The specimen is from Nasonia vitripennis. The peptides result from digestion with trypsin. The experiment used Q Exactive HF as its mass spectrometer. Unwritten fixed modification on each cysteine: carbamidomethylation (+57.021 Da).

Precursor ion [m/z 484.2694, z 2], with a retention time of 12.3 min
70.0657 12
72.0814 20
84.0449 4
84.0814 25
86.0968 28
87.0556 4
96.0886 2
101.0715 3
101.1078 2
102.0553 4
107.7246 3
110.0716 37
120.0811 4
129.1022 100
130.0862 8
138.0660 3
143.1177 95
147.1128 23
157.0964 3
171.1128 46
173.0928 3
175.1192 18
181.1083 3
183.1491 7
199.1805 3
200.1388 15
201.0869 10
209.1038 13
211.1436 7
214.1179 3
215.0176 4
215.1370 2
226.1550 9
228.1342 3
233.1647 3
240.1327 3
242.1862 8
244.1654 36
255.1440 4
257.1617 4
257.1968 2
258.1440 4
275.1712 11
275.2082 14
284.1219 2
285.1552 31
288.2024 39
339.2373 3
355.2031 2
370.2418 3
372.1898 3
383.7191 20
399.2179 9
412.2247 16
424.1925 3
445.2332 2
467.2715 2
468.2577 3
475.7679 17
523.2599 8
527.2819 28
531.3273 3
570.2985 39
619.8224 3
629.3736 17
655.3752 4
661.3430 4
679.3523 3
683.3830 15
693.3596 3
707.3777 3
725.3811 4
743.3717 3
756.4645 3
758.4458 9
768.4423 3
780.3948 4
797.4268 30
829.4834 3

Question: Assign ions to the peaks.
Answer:
imm. V: 72.0814
imm. Q-NH3: 84.0449
imm. K-NH3: 84.0814
imm. L/I: 86.0968
imm. N: 87.0556
imm. Q: 101.0715
imm. K: 101.1078
imm. H: 110.0716
y1-H2O: 129.1022
y1-NH3: 130.0862
a2: 143.1177
y1: 147.1128
b2: 171.1128
NL-CO internal: 200.1388
VN internal: 214.1179
NL internal: 228.1342
a3: 257.1617
y2-NH3: 258.1440
y2: 275.1712
b3: 285.1552
y7(2+): 399.2179
SAHQ internal: 424.1925
y5: 570.2985
y6: 683.3830
y7-NH3: 780.3948
y7: 797.4268

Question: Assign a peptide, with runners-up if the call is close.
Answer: AVNLSAHQK
P(correct): 99%
Looks chimeric with: HANIKDIR [z=2] - y1 175.1192, b2 209.1038, y2 288.2024, y4 531.3273, b6 679.3523, y6 758.4458, y7 829.4834